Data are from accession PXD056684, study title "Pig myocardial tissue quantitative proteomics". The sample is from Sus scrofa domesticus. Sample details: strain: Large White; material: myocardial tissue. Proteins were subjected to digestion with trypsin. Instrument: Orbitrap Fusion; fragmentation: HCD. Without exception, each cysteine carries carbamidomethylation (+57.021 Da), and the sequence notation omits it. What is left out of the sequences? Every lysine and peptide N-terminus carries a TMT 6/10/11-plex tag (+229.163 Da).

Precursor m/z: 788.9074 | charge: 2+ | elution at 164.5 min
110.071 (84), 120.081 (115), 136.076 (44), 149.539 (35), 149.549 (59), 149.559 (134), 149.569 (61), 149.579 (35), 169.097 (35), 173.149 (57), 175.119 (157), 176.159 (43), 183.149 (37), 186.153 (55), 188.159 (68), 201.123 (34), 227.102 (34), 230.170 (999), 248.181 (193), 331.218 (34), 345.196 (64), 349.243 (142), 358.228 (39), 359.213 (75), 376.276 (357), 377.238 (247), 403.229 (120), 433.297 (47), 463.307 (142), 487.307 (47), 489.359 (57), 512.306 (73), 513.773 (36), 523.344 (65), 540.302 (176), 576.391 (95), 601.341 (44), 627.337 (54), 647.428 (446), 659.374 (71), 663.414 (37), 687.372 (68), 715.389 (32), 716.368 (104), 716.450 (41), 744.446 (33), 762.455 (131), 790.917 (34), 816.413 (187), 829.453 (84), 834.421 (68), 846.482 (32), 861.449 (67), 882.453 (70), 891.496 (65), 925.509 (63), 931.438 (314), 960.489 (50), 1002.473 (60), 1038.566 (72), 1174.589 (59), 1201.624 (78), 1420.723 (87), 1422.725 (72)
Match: EIEDLMVDVER, likely
Neutral mass: 1575.800 Da
Peak assignments:
110.071 84 unknown
120.081 115 unknown
136.076 44 unknown
149.539 35 unknown
149.549 59 unknown
149.559 134 unknown
149.569 61 unknown
149.579 35 unknown
169.097 35 unknown
173.149 57 unknown
175.119 157 y1
176.159 43 unknown
183.149 37 unknown
186.153 55 unknown
188.159 68 unknown
201.123 34 unknown
227.102 34 unknown
230.170 999 intact tag
248.181 193 unknown
331.218 34 a1
345.196 64 unknown
349.243 142 unknown
358.228 39 unknown
359.213 75 b1
376.276 357 unknown
377.238 247 unknown
403.229 120 y3
433.297 47 unknown
463.307 142 unknown
487.307 47 unknown
489.359 57 unknown
512.306 73 unknown
513.773 36 unknown
523.344 65 unknown
540.302 176 unknown
576.391 95 unknown
601.341 44 b3
627.337 54 unknown
647.428 446 unknown
659.374 71 unknown
663.414 37 unknown
687.372 68 unknown
715.389 32 unknown
716.368 104 b4
716.450 41 unknown
744.446 33 unknown
762.455 131 unknown
790.917 34 unknown
816.413 187 unknown
829.453 84 b5
834.421 68 unknown
846.482 32 unknown
861.449 67 y7
882.453 70 unknown
891.496 65 unknown
925.509 63 unknown
931.438 314 unknown
960.489 50 b6
1002.473 60 unknown
1038.566 72 unknown
1174.589 59 b8
1201.624 78 unknown
1420.723 87 unknown
1422.725 72 unknown